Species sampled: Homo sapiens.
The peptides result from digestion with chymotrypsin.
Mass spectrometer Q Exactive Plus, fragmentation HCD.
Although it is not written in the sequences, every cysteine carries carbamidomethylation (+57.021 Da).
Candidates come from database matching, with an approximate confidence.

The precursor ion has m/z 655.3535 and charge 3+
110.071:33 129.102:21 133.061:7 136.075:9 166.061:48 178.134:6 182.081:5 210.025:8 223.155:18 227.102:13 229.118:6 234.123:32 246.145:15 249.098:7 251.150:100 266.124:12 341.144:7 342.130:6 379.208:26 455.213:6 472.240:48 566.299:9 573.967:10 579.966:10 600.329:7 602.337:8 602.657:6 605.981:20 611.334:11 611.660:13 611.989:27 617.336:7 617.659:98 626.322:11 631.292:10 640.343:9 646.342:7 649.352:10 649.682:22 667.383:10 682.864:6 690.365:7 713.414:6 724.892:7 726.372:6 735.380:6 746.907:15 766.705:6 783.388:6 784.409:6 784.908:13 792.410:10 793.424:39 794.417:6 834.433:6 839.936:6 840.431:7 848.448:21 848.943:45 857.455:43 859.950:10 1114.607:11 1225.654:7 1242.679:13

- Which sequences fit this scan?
    IHQHDIVHRDLKPENL (confidence 0.99)

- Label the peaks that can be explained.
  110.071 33 imm H
129.102 21 ?
133.061 7 ?
136.075 9 ?
166.061 48 ?
178.134 6 ?
182.081 5 ?
210.025 8 ?
223.155 18 a2
227.102 13 int(PE)
229.118 6 y2-NH3
234.123 32 ?
246.145 15 y2
249.098 7 ?
251.150 100 b2
266.124 12 int(HQ)
341.144 7 int(PEN)
342.130 6 ?
379.208 26 b3
455.213 6 y4-NH3
472.240 48 y4
566.299 9 ?
573.967 10 ?
579.966 10 ?
600.329 7 y5
602.337 8 ?
602.657 6 ?
605.981 20 ?
611.334 11 ?
611.660 13 ?
611.989 27 ?
617.336 7 ?
617.659 98 y15^3
626.322 11 b10^2
631.292 10 b5
640.343 9 ?
646.342 7 ?
649.352 10 p-H2O^3
649.682 22 p-NH3^3
667.383 10 y11^2
682.864 6 b11^2
690.365 7 ?
713.414 6 y6
724.892 7 y12^2
726.372 6 b6-H2O
735.380 6 ?
746.907 15 b12^2
766.705 6 ?
783.388 6 ?
784.409 6 ?
784.908 13 y13-NH3^2
792.410 10 ?
793.424 39 y13^2
794.417 6 ?
834.433 6 ?
839.936 6 ?
840.431 7 ?
848.448 21 y14-H2O^2
848.943 45 y14-NH3^2
857.455 43 y14^2
859.950 10 b14^2
1114.607 11 ?
1225.654 7 ?
1242.679 13 ?